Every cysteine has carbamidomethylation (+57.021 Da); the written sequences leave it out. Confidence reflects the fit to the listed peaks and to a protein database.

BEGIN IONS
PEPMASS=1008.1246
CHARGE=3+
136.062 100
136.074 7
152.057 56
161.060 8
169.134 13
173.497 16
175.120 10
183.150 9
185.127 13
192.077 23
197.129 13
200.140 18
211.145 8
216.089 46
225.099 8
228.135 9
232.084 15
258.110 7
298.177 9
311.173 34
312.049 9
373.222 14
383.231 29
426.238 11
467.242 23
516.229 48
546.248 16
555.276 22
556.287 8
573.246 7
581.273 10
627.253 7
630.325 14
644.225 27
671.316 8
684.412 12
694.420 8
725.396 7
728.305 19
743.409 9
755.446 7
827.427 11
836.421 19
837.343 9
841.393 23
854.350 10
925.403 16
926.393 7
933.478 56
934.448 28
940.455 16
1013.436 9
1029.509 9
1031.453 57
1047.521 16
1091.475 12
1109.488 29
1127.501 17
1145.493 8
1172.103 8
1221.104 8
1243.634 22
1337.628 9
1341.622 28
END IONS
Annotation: none
Best candidate: unknown

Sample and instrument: Organism: Homo sapiens. The mass spectrometer was Orbitrap Fusion.